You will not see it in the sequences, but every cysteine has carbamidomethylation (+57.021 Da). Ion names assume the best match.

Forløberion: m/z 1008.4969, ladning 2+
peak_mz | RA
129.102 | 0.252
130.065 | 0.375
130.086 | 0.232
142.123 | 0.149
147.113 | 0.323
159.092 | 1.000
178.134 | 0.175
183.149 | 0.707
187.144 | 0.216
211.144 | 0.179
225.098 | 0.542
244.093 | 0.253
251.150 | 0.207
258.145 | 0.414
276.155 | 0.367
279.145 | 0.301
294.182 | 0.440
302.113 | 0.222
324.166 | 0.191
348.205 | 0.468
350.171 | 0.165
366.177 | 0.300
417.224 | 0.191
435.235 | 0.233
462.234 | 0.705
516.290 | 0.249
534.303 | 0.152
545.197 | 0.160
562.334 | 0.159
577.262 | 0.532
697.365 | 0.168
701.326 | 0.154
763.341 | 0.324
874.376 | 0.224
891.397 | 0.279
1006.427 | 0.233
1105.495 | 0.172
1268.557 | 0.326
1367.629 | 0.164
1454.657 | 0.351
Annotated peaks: 147.113 is y1 +K; 276.155 is y2 +E; 462.234 is y3 +W; 577.262 is y4 +D; 763.341 is y5 +W; 891.397 is y6 +Q; 1006.427 is y7 +D; 1105.495 is y8 +V; 1268.557 is y9 +Y; 1367.629 is y10 +V; 1454.657 is y11 +S; 562.334 is b5; 129.102 is y1-H2O; 130.086 is y1-NH3; 258.145 is y2-H2O; 874.376 is y6-NH3; 294.182 is b3-H2O; 187.144 is a2; 183.149 is int(PI-CO); 211.144 is int(PI); 225.098 is int(HS); 244.093 is int(DQ); 251.150 is int(IH); 302.113 is int(WD); 324.166 is int(HSV); 348.205 is int(PIH); 350.171 is int(SVY); 435.235 is int(PIHS); 534.303 is int(PIHSV); 545.197 is int(DQWD); 697.365 is int(PIHSVY); 159.092 is immonium W
Suggested sequence: LTPIHSVYVDQWDWEK - 0.98
PTMs: none; Formula: C95H134N22O27; Mass error: +0.2 ppm; Source protein: Aspartate--ammonia ligase (asnA, B4F0D5); Stretches of unproven order: L1-H5

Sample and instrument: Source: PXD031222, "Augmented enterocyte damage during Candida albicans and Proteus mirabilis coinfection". The study's record names Candida albicans and Proteus mirabilis HI4320. Sample details: strain: HI4320; medium: KBM cell culture medium; treatment: none (unconditioned medium); time: 5 h. Protease: trypsin. The measurements were made on Q Exactive HF.